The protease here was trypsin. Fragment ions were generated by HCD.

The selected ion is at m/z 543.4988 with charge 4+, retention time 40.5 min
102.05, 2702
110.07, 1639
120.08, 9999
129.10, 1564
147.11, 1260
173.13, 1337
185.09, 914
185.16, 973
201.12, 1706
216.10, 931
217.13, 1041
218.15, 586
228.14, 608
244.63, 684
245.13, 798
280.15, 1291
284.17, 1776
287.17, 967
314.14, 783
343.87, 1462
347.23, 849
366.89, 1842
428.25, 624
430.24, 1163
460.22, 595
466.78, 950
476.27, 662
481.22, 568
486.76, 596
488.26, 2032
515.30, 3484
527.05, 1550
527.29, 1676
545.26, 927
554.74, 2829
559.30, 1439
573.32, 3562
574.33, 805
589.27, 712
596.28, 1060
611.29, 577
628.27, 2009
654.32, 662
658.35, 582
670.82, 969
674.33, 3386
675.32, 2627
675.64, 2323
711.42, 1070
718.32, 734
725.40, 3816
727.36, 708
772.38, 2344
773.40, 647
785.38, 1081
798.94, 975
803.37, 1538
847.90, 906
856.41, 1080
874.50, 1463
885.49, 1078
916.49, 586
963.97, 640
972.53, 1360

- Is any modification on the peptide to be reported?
  Yes. Mods: oxidation on M10.

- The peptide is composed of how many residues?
  Number of residues: 18.

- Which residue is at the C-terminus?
  Lysine [K].

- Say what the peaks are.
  {"147.11": "y1 +K", "284.17": "y2 +H", "488.26": "y4 +GF", "244.63": "y4^2+", "559.30": "y5 +A", "280.15": "y5^2+", "674.33": "y6 +D", "803.37": "y7 +E", "245.13": "b2 +FP", "460.22": "b4 +SQ", "589.27": "b5 +E", "628.27": "b10^2+", "129.10": "y1-18", "217.13": "a2", "102.05": "immonium E", "110.07": "immonium H", "120.08": "immonium F"}

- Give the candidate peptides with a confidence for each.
  FPSQEEFKDM(ox)IEDAGFHK [0.99]